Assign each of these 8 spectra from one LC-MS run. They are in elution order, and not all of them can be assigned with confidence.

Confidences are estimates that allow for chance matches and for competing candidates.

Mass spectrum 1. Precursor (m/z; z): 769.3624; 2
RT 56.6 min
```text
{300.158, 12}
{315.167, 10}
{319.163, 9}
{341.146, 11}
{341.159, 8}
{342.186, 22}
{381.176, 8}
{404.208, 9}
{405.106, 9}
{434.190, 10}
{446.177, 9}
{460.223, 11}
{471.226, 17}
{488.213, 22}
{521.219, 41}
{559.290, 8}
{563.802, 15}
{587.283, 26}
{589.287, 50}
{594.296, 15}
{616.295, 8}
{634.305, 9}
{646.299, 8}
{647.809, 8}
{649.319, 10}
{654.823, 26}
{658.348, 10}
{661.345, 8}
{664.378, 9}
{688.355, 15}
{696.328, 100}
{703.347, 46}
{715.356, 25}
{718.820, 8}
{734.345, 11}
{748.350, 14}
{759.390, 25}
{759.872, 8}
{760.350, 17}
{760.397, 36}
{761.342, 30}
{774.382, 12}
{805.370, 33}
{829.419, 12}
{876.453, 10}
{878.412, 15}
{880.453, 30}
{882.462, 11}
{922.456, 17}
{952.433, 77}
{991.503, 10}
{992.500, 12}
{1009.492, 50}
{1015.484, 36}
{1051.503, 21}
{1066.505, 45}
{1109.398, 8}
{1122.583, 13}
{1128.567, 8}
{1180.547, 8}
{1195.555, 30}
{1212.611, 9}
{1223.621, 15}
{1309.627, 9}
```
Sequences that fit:
#1 MPLEGSYAVWNNR isolated at M+1, probability 0.90
Fragment annotation:
```text
{300.158, 12} internal-LEG
{315.167, 10} ?
{319.163, 9} ?
{341.146, 11} ?
{341.159, 8} ?
{342.186, 22} b3
{381.176, 8} ?
{404.208, 9} ?
{405.106, 9} ?
{434.190, 10} ?
{446.177, 9} ?
{460.223, 11} ?
{471.226, 17} b4
{488.213, 22} ?
{521.219, 41} ?
{559.290, 8} ?
{563.802, 15} ?
{587.283, 26} ?
{589.287, 50} y4
{594.296, 15} ?
{616.295, 8} ?
{634.305, 9} ?
{646.299, 8} ?
{647.809, 8} ?
{649.319, 10} ?
{654.823, 26} y11(2+)
{658.348, 10} ?
{661.345, 8} ?
{664.378, 9} ?
{688.355, 15} y5
{696.328, 100} ?
{703.347, 46} y12(2+)
{715.356, 25} ?
{718.820, 8} ?
{734.345, 11} ?
{748.350, 14} ?
{759.390, 25} y6
{759.872, 8} p-18(2+)
{760.350, 17} p-17(2+)
{760.397, 36} y6 iso1
{761.342, 30} ?
{774.382, 12} ?
{805.370, 33} ?
{829.419, 12} ?
{876.453, 10} ?
{878.412, 15} ?
{880.453, 30} ?
{882.462, 11} ?
{922.456, 17} y7
{952.433, 77} ?
{991.503, 10} ?
{992.500, 12} ?
{1009.492, 50} y8
{1015.484, 36} ?
{1051.503, 21} ?
{1066.505, 45} y9
{1109.398, 8} ?
{1122.583, 13} ?
{1128.567, 8} ?
{1180.547, 8} ?
{1195.555, 30} y10
{1212.611, 9} ?
{1223.621, 15} ?
{1309.627, 9} ?
```

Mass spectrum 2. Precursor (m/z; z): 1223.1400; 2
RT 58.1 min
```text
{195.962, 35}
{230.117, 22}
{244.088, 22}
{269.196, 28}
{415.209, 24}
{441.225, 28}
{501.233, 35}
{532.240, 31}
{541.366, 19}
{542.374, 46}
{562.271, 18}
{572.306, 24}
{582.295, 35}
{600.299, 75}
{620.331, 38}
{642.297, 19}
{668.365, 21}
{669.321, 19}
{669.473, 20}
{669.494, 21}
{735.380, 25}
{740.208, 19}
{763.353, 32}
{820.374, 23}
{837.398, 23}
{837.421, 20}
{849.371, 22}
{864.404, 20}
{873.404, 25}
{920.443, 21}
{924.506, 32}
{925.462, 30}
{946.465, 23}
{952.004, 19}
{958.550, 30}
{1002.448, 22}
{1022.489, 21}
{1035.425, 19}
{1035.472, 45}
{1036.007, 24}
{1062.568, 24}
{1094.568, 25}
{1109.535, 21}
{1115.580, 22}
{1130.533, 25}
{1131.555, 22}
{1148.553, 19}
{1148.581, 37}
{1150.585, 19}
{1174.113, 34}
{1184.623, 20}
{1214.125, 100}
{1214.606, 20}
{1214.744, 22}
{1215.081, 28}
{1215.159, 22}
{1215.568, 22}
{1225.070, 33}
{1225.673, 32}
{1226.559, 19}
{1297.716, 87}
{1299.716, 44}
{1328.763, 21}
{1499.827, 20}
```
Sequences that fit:
#1 VSAENLYGQSVPLEC[Carbamidomethyl]EKPIIAK, probability 0.50
Fragment annotation:
```text
{195.962, 35} ?
{230.117, 22} ?
{244.088, 22} ?
{269.196, 28} ?
{415.209, 24} ?
{441.225, 28} ?
{501.233, 35} b5
{532.240, 31} ?
{541.366, 19} y5
{542.374, 46} ?
{562.271, 18} ?
{572.306, 24} ?
{582.295, 35} ?
{600.299, 75} ?
{620.331, 38} ?
{642.297, 19} ?
{668.365, 21} ?
{669.321, 19} ?
{669.473, 20} y6
{669.494, 21} ?
{735.380, 25} ?
{740.208, 19} ?
{763.353, 32} ?
{820.374, 23} ?
{837.398, 23} ?
{837.421, 20} ?
{849.371, 22} ?
{864.404, 20} ?
{873.404, 25} ?
{920.443, 21} ?
{924.506, 32} ?
{925.462, 30} ?
{946.465, 23} ?
{952.004, 19} ?
{958.550, 30} y8
{1002.448, 22} ?
{1022.489, 21} ?
{1035.425, 19} ?
{1035.472, 45} ?
{1036.007, 24} ?
{1062.568, 24} ?
{1094.568, 25} y19(2+)
{1109.535, 21} ?
{1115.580, 22} ?
{1130.533, 25} b11-18
{1131.555, 22} ?
{1148.553, 19} b11
{1148.581, 37} ?
{1150.585, 19} ?
{1174.113, 34} ?
{1184.623, 20} ?
{1214.125, 100} p-18(2+)
{1214.606, 20} p-17(2+)
{1214.744, 22} ?
{1215.081, 28} ?
{1215.159, 22} ?
{1215.568, 22} ?
{1225.070, 33} ?
{1225.673, 32} ?
{1226.559, 19} ?
{1297.716, 87} y11
{1299.716, 44} ?
{1328.763, 21} ?
{1499.827, 20} ?
```

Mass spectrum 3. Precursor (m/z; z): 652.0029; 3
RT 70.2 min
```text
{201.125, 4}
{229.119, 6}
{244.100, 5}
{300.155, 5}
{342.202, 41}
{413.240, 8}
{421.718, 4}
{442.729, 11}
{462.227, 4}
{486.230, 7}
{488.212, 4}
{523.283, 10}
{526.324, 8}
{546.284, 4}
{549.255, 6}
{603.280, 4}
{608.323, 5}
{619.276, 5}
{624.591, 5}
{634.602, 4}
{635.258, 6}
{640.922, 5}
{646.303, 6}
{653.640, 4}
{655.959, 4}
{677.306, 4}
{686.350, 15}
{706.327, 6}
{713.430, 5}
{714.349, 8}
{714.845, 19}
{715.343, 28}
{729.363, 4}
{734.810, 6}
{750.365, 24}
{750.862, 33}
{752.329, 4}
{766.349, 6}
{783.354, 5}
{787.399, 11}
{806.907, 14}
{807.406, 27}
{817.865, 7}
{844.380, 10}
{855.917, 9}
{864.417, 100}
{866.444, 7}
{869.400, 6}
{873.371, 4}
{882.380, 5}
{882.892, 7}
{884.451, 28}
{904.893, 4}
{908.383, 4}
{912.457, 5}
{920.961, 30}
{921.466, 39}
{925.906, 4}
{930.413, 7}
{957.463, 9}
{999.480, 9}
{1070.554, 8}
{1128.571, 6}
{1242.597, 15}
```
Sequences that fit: unassigned

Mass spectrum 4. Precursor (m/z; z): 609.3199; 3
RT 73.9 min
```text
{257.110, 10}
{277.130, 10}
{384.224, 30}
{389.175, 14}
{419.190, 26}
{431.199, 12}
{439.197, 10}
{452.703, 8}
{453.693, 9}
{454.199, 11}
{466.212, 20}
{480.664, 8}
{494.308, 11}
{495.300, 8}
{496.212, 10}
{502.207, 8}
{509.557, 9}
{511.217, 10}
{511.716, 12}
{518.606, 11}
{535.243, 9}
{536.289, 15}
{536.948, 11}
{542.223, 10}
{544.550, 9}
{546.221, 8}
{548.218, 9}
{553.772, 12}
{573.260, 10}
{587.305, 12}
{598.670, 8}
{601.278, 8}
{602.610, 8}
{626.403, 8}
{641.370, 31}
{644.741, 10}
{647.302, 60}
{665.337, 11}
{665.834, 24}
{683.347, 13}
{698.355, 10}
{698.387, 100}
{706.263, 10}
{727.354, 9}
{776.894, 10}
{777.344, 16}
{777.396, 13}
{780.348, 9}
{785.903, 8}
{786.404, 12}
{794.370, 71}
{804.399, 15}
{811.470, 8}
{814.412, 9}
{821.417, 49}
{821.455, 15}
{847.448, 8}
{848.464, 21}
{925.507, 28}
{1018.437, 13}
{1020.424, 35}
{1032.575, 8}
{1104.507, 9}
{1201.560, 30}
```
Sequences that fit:
#1 ALAQLKPFYFDLEN[Deamidated]R, probability 0.95
Fragment annotation:
```text
{257.110, 10} ?
{277.130, 10} ?
{384.224, 30} b4
{389.175, 14} y6-17(2+)
{419.190, 26} y3
{431.199, 12} ?
{439.197, 10} ?
{452.703, 8} ?
{453.693, 9} ?
{454.199, 11} ?
{466.212, 20} ?
{480.664, 8} ?
{494.308, 11} ?
{495.300, 8} ?
{496.212, 10} ?
{502.207, 8} ?
{509.557, 9} ?
{511.217, 10} ?
{511.716, 12} ?
{518.606, 11} ?
{535.243, 9} ?
{536.289, 15} internal-KPFY
{536.948, 11} ?
{542.223, 10} ?
{544.550, 9} ?
{546.221, 8} ?
{548.218, 9} ?
{553.772, 12} ?
{573.260, 10} ?
{587.305, 12} ?
{598.670, 8} ?
{601.278, 8} y9(2+)
{602.610, 8} ?
{626.403, 8} ?
{641.370, 31} ?
{644.741, 10} ?
{647.302, 60} y5
{665.337, 11} y10(2+)
{665.834, 24} ?
{683.347, 13} ?
{698.355, 10} ?
{698.387, 100} ?
{706.263, 10} ?
{727.354, 9} ?
{776.894, 10} y12-18(2+)
{777.344, 16} y6-17
{777.396, 13} y12-17(2+)
{780.348, 9} ?
{785.903, 8} y12(2+)
{786.404, 12} y12(2+) iso1
{794.370, 71} y6
{804.399, 15} ?
{811.470, 8} ?
{814.412, 9} ?
{821.417, 49} y13(2+)
{821.455, 15} ?
{847.448, 8} ?
{848.464, 21} ?
{925.507, 28} ?
{1018.437, 13} ?
{1020.424, 35} ?
{1032.575, 8} b9
{1104.507, 9} y8
{1201.560, 30} y9
```

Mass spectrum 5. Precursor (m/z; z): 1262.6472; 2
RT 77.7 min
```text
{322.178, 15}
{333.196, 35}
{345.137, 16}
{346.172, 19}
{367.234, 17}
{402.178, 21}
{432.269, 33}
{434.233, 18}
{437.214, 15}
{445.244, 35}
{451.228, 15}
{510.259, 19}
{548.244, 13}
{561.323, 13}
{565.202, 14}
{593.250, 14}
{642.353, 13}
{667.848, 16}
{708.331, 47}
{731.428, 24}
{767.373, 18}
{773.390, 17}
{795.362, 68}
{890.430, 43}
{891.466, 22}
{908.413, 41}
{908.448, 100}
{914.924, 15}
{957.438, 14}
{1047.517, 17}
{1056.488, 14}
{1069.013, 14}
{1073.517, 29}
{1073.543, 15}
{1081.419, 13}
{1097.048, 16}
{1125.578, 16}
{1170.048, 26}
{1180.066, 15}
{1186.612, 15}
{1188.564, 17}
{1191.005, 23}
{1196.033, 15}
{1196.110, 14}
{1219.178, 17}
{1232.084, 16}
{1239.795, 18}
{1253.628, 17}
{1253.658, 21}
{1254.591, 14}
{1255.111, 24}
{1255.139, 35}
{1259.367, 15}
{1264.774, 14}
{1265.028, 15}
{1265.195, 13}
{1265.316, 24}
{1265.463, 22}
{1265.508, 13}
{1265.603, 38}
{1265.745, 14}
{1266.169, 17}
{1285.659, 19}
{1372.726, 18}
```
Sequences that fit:
#1 HAVEE[Methyl]QSLPFTVVNDNGLQVWK, probability 0.20
#2 HAVE[Methyl]EQSLPFTVVNDNGLQVWK, probability 0.15
Same sequence; the site is what is uncertain.
Fragment annotation, assuming the first:
```text
{322.178, 15} ?
{333.196, 35} y2
{345.137, 16} ?
{346.172, 19} ?
{367.234, 17} ?
{402.178, 21} ?
{432.269, 33} y3
{434.233, 18} ?
{437.214, 15} b4
{445.244, 35} internal-SLPF
{451.228, 15} ?
{510.259, 19} ?
{548.244, 13} ?
{561.323, 13} ?
{565.202, 14} ?
{593.250, 14} ?
{642.353, 13} ?
{667.848, 16} b12-18(2+)
{708.331, 47} b6
{731.428, 24} ?
{767.373, 18} a7
{773.390, 17} ?
{795.362, 68} b7
{890.430, 43} b8-18
{891.466, 22} ?
{908.413, 41} ?
{908.448, 100} b8
{914.924, 15} ?
{957.438, 14} ?
{1047.517, 17} ?
{1056.488, 14} ?
{1069.013, 14} ?
{1073.517, 29} ?
{1073.543, 15} y9
{1081.419, 13} ?
{1097.048, 16} ?
{1125.578, 16} ?
{1170.048, 26} ?
{1180.066, 15} ?
{1186.612, 15} ?
{1188.564, 17} ?
{1191.005, 23} ?
{1196.033, 15} ?
{1196.110, 14} ?
{1219.178, 17} ?
{1232.084, 16} ?
{1239.795, 18} ?
{1253.628, 17} b11
{1253.658, 21} y11-18
{1254.591, 14} ?
{1255.111, 24} ?
{1255.139, 35} ?
{1259.367, 15} ?
{1264.774, 14} ?
{1265.028, 15} ?
{1265.195, 13} ?
{1265.316, 24} ?
{1265.463, 22} ?
{1265.508, 13} ?
{1265.603, 38} ?
{1265.745, 14} ?
{1266.169, 17} ?
{1285.659, 19} ?
{1372.726, 18} y12
```

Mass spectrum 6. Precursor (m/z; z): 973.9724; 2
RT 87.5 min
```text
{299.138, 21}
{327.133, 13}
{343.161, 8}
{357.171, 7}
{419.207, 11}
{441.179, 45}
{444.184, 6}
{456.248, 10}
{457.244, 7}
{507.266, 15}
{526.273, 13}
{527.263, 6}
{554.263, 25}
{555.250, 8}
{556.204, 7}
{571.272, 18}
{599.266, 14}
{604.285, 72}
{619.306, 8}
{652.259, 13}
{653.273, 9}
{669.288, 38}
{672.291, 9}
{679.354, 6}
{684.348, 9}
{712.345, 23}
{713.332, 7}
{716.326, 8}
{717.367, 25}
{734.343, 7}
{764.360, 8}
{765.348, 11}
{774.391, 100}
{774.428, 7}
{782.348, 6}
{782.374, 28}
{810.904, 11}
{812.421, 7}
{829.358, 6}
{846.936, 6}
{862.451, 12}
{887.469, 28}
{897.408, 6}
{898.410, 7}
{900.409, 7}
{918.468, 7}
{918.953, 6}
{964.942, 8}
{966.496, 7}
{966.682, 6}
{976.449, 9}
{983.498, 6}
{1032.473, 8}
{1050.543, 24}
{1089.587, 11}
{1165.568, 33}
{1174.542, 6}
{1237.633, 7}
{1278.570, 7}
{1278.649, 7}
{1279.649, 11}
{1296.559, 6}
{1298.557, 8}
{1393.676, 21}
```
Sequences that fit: unassigned

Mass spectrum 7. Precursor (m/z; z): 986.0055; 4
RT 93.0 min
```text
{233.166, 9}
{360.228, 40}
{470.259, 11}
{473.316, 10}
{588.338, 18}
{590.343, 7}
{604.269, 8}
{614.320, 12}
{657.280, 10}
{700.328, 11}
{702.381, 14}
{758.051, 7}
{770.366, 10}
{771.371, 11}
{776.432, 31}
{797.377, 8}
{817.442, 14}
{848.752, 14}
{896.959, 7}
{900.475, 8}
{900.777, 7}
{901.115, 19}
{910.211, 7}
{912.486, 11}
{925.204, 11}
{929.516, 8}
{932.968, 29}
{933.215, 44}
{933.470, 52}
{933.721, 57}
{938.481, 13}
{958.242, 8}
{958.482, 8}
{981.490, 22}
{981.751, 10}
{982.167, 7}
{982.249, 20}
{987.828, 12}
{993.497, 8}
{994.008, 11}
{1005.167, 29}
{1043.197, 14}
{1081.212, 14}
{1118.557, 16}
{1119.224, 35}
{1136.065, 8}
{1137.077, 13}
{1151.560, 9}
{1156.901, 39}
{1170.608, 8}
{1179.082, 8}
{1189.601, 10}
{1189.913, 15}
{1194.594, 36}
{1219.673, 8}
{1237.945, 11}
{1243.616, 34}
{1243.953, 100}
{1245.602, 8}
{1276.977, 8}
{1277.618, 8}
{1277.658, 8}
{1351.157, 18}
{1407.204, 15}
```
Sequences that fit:
#1 IVFLDNNLAEIGVWSFHDAAQDH[Oxidation]LLQTTPQLYQK, probability 0.35
Fragment annotation:
```text
{233.166, 9} ?
{360.228, 40} b3
{470.259, 11} ?
{473.316, 10} b4
{588.338, 18} b5
{590.343, 7} ?
{604.269, 8} ?
{614.320, 12} ?
{657.280, 10} ?
{700.328, 11} ?
{702.381, 14} b6
{758.051, 7} ?
{770.366, 10} ?
{771.371, 11} ?
{776.432, 31} y6
{797.377, 8} ?
{817.442, 14} ?
{848.752, 14} ?
{896.959, 7} ?
{900.475, 8} y15(2+)
{900.777, 7} ?
{901.115, 19} ?
{910.211, 7} ?
{912.486, 11} b8-17
{925.204, 11} ?
{929.516, 8} b8
{932.968, 29} y32(4+)
{933.215, 44} y32(4+) iso1
{933.470, 52} y32(4+) iso2
{933.721, 57} y32(4+) iso3
{938.481, 13} ?
{958.242, 8} ?
{958.482, 8} ?
{981.490, 22} p-18(4+)
{981.751, 10} p-17(4+)
{982.167, 7} ?
{982.249, 20} ?
{987.828, 12} ?
{993.497, 8} y17(2+)
{994.008, 11} ?
{1005.167, 29} ?
{1043.197, 14} ?
{1081.212, 14} ?
{1118.557, 16} y29(3+)
{1119.224, 35} ?
{1136.065, 8} ?
{1137.077, 13} ?
{1151.560, 9} ?
{1156.901, 39} y30(3+)
{1170.608, 8} ?
{1179.082, 8} y20(2+)
{1189.601, 10} ?
{1189.913, 15} ?
{1194.594, 36} y31(3+)
{1219.673, 8} y10
{1237.945, 11} ?
{1243.616, 34} y32(3+)
{1243.953, 100} y32(3+) iso1
{1245.602, 8} ?
{1276.977, 8} ?
{1277.618, 8} ?
{1277.658, 8} ?
{1351.157, 18} ?
{1407.204, 15} ?
```

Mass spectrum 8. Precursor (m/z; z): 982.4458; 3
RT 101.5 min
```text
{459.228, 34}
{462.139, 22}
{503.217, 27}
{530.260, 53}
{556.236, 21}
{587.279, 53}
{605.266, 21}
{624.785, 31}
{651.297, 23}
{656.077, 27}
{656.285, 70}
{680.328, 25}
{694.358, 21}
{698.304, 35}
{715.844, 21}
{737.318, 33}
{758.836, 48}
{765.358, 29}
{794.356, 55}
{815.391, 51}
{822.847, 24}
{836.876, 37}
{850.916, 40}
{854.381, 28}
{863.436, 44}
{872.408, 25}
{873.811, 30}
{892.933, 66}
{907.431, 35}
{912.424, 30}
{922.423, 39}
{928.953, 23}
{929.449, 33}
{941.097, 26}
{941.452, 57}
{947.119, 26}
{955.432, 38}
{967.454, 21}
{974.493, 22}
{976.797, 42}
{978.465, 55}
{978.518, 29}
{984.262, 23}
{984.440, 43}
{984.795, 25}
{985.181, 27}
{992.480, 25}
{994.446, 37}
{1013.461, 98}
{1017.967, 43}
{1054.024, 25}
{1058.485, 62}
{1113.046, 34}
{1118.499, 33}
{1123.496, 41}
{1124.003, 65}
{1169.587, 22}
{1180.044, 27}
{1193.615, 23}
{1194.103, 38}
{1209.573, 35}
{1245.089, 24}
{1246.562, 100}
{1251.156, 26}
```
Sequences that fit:
#1 YLPDFQ[Deamidated]FTPFEEAIQYTC[Carbamidomethyl]DWFVK, probability 0.80
Fragment annotation:
```text
{459.228, 34} ?
{462.139, 22} ?
{503.217, 27} ?
{530.260, 53} ?
{556.236, 21} ?
{587.279, 53} ?
{605.266, 21} ?
{624.785, 31} ?
{651.297, 23} ?
{656.077, 27} ?
{656.285, 70} ?
{680.328, 25} y10(2+)
{694.358, 21} y5
{698.304, 35} ?
{715.844, 21} y11(2+)
{737.318, 33} ?
{758.836, 48} ?
{765.358, 29} b6
{794.356, 55} ?
{815.391, 51} ?
{822.847, 24} ?
{836.876, 37} ?
{850.916, 40} ?
{854.381, 28} y6
{863.436, 44} ?
{872.408, 25} ?
{873.811, 30} ?
{892.933, 66} ?
{907.431, 35} ?
{912.424, 30} b7
{922.423, 39} ?
{928.953, 23} ?
{929.449, 33} ?
{941.097, 26} ?
{941.452, 57} ?
{947.119, 26} ?
{955.432, 38} y7
{967.454, 21} ?
{974.493, 22} ?
{976.797, 42} ?
{978.465, 55} ?
{978.518, 29} ?
{984.262, 23} ?
{984.440, 43} ?
{984.795, 25} ?
{985.181, 27} ?
{992.480, 25} ?
{994.446, 37} ?
{1013.461, 98} b8
{1017.967, 43} ?
{1054.024, 25} ?
{1058.485, 62} ?
{1113.046, 34} ?
{1118.499, 33} y8
{1123.496, 41} ?
{1124.003, 65} ?
{1169.587, 22} ?
{1180.044, 27} ?
{1193.615, 23} ?
{1194.103, 38} ?
{1209.573, 35} ?
{1245.089, 24} ?
{1246.562, 100} y9
{1251.156, 26} ?
```

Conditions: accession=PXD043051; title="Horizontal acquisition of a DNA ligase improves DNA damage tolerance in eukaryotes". The analysed material came from Adineta vaga. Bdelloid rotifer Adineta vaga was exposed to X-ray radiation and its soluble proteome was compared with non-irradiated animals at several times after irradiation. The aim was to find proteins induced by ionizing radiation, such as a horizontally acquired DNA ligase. Sample conditions: material: whole animal soluble protein extract. Digestion of the proteins employed trypsin. Acquisition was done on timsTOF Pro.